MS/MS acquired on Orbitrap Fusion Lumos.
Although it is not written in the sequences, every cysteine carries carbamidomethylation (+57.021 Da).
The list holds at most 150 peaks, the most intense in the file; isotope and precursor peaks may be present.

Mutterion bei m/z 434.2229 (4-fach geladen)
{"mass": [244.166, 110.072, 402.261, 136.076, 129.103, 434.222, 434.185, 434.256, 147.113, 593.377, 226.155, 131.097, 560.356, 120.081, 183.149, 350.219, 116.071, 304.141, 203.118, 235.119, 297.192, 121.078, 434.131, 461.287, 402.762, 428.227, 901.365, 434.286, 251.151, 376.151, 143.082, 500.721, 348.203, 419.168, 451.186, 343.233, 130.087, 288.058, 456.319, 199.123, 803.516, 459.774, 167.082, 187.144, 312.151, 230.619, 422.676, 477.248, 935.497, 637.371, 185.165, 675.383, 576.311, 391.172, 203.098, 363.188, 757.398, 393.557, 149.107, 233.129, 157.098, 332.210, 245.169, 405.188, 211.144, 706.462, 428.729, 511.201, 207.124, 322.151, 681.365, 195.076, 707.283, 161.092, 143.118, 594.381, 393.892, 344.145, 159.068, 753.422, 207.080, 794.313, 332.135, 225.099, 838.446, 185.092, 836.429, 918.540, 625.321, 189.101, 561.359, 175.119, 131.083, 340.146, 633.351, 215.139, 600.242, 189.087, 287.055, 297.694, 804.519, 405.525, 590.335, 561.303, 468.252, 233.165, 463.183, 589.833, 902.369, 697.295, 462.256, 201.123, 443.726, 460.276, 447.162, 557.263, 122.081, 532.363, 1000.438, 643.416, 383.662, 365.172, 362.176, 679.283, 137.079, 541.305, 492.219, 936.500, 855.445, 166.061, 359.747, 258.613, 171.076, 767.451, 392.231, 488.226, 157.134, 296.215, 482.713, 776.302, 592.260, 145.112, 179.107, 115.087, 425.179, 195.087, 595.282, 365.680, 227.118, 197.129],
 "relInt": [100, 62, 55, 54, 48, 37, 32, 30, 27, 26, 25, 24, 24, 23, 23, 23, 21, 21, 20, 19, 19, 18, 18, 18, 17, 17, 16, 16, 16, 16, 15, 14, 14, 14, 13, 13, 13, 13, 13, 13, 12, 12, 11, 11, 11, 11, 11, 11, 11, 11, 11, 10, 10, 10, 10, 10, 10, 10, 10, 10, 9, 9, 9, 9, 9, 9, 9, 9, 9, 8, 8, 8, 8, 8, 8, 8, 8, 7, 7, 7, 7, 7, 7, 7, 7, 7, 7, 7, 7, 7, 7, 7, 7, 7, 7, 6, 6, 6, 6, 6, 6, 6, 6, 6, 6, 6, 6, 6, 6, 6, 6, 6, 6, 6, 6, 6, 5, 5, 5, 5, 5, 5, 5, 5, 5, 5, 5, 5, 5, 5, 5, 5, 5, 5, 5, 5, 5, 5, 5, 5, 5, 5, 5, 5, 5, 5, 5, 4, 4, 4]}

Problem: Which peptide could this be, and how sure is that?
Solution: M(ox)SPHSPYDPLHLVPK
P(correct): 99%

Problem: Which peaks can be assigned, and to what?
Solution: 147.113 -> y1, 244.166 -> y2, 343.233 -> y3, 456.319 -> y4, 593.377 -> y5, 297.192 -> y5²⁺, 706.462 -> y6, 803.516 -> y7, 402.261 -> y7²⁺, 918.540 -> y8, 459.774 -> y8²⁺, 541.305 -> y9²⁺, 589.833 -> y10²⁺, 393.557 -> y10³⁺, 633.351 -> y11²⁺, 468.252 -> y12³⁺, 129.103 -> y1-H2O, 130.087 -> y1-NH3, 226.155 -> y2-H2O, 171.076 -> b2-CH4SO, 405.188 -> b4-CH4SO, 492.219 -> b5-CH4SO, 207.080 -> a2, 434.222 -> precursor⁴⁺, 304.141 -> int. SPH-H2O, 322.151 -> int. SPH, 348.203 -> int. PLH, 350.219 -> int. HLV, 376.151 -> int. PYD, 461.287 -> int. PLHL, 463.183 -> int. SPYD, 560.356 -> int. PLHLV, 697.295 -> int. PHSPYD, 110.072 -> immonium H, 136.076 -> immonium Y, 137.079 -> immonium Y M+1, 245.169 -> y2 M+1, 297.694 -> y5²⁺ M+1, 393.892 -> y10³⁺ M+1, 402.762 -> y7²⁺ M+1, 460.276 -> y8²⁺ M+1, 561.359 -> int. PLHLV M+1, 590.335 -> y10²⁺ M+1, 594.381 -> y5 M+1, 804.519 -> y7 M+1

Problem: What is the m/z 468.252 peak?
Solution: m/z 468.252 = y12³⁺; the last 12 residues (HSPYDPLHLVPK), charge 3+.

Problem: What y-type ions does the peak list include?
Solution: y1, y2, y3, y4, y5, y6, y7, y8, y9, y10, y11 and y12.

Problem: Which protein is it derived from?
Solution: Protein-tyrosine-phosphatase MKP1 (MKP1, Q9C5S1), residues 305 to 319.

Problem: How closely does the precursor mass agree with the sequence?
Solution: m/z calculated: 434.2224. Resulting error: +1.0 ppm.